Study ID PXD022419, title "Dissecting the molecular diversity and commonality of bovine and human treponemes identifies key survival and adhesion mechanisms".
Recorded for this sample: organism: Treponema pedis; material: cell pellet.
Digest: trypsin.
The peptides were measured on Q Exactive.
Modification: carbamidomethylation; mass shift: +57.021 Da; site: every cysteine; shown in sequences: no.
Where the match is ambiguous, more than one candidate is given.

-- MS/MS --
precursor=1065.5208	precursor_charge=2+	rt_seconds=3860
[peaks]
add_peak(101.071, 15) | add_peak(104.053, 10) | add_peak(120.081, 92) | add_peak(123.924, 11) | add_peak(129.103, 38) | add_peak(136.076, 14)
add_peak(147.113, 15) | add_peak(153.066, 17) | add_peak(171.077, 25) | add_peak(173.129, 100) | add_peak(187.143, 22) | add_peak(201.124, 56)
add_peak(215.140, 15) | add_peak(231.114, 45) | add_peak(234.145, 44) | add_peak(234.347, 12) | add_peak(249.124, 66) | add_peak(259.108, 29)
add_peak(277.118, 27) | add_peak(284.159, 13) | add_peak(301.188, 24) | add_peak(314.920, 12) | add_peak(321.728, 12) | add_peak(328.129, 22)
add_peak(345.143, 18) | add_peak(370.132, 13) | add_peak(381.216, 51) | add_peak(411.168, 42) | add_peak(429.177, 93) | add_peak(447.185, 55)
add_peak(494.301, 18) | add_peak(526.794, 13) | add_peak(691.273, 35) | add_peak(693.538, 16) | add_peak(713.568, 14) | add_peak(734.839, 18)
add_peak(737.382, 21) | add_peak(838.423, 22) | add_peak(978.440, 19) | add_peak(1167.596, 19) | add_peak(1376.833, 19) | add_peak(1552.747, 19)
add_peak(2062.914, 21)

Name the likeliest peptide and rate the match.
* EFSTIDLDGNTVTNEIFSK: 99%

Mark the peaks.
120.081 is imm. F; 249.124 is a2+; 447.185 is b4-H2O+; 381.216 is y3+; 234.145 is y2+; 129.103 is y1-H2O+; 259.108 is b2-H2O+; 277.118 is b2+; 838.423 is y7+; 737.382 is y6+; 978.440 is b9+; 1552.747 is y14+; 494.301 is y4+; 345.143 is internal TNE; 147.113 is y1+

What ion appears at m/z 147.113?
mz=147.113; ion=y1+; description=the last residue (K), charge 1+

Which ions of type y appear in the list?
y1, y2, y3, y4, y6, y7 and y14.